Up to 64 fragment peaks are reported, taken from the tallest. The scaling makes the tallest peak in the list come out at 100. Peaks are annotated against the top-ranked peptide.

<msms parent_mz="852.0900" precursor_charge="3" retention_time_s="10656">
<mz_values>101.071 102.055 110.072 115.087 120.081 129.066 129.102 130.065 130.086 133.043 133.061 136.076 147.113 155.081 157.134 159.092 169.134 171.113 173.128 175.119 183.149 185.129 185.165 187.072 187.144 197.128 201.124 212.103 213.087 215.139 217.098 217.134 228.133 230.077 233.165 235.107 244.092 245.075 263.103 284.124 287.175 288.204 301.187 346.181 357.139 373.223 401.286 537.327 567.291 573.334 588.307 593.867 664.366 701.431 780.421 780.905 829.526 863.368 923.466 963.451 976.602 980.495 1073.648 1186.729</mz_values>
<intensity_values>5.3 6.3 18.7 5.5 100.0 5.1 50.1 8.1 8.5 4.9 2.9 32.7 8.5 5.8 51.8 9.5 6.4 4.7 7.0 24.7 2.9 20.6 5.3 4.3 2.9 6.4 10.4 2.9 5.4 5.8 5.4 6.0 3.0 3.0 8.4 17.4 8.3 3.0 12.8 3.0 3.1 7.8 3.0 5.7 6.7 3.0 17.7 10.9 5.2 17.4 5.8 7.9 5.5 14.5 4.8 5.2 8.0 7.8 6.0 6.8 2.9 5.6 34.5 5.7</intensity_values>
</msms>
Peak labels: y1 at 175.119; y2 at 288.204; y3 at 401.286; y5 at 573.334; y5²⁺ at 287.175; y6 at 701.431; y7 at 829.526; y8 at 976.602; y9 at 1073.648; y9²⁺ at 537.327; y10 at 1186.729; y10²⁺ at 593.867; y13²⁺ at 780.421; y16²⁺ at 923.466; y17²⁺ at 980.495; b2 at 185.129; a2 at 157.134; internal ND at 230.077; internal FD-CO at 235.107; internal DE at 245.075; internal FD at 263.103; internal PFK at 373.223; imm E at 102.055; imm F at 120.081
Suggested sequence: ALFDFNGNDEEDLPFKKGDILR at M+1
Reliability: 0.60
Not ruled out: ALFDFN[Deamidated]GNDEEDLPFKKGDILR (confidence 0.30)
The extra dalton could be deamidation or an isotope peak.
From protein: Adapter molecule crk (CRK, P46108)
Protein positions: 139-160
Organism: Homo sapiens
Neutral mass: 2553.248 Da (M+1 peak)

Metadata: Source species: Homo sapiens. The sample: material: primary fibroblasts; treatment: interleukin 1-beta; extract: cytoplasmic fraction; method: Q Exactive, data-dependent, label-free. The digesting enzyme was trypsin. Fragmentation: HCD.